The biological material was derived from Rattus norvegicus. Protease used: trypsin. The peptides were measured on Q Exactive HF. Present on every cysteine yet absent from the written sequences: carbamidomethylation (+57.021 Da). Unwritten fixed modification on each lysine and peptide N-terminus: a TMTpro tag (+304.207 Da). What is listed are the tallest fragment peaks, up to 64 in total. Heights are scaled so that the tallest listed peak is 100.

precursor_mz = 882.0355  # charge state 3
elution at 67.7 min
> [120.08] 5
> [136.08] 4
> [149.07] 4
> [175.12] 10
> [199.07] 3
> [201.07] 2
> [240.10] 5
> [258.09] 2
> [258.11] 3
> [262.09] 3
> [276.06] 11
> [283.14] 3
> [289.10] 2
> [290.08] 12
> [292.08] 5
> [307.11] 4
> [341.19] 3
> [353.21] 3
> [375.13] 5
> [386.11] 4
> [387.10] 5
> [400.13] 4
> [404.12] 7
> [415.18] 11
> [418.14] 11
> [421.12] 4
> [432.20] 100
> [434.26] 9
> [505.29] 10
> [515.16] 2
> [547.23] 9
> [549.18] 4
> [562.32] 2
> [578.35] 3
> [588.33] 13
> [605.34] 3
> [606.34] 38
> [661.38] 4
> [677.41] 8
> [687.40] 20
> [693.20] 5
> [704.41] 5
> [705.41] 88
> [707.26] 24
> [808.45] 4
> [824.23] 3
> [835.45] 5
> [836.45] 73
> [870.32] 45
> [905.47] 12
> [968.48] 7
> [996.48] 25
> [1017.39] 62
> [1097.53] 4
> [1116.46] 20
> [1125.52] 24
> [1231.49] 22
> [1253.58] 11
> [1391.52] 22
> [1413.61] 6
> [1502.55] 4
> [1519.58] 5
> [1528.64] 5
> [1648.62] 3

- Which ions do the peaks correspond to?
  y1 +R = 175.12, y3 +PC = 432.20, y4 +D = 547.23, y5 +C = 707.26, y6 +Y = 870.32, y7 +F = 1017.39, y8 +V = 1116.46, y9 +D = 1231.49, y10 +C = 1391.52, y11 +Q = 1519.58, y12 +E = 1648.62, b1 +E = 434.26, b2 +A = 505.29, b3 +T = 606.34, b4 +V = 705.41, b5 +M = 836.45, b6 +C = 996.48, b7 +E = 1125.52, b8 +Q = 1253.58, b9 +C = 1413.61, b10 +D = 1528.64, y3-NH3 = 415.18, y11-NH3 = 1502.55, b3-H2O = 588.33, b4-H2O = 687.40, a3 = 578.35, a4 = 677.41, a5 = 808.45, a6 = 968.48, a7 = 1097.53, int. EQ-H2O = 240.10, int. PC = 258.09, int. EQ = 258.11, int. CE-CO = 262.09, int. CD = 276.06, int. QC = 289.10, int. CE = 290.08, int. MC = 292.08, int. CDV = 375.13, int. CEQ-H2O = 400.13, int. QCD = 404.12, int. CEQ = 418.14, int. MCE = 421.12, int. MCEQ = 549.18, Imm-F = 120.08, Imm-Y = 136.08

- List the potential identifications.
  EATVMCEQCDVFYCDPCR
Confidence: 99%

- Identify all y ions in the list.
  y1, y3, y4, y5, y6, y7, y8, y9, y10, y11 and y12.

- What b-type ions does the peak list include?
  b1, b2, b3, b4, b5, b6, b7, b8, b9 and b10.

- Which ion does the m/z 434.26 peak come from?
  Assignment for m/z 434.26: b1, i.e. the first residue (E), charge 1+.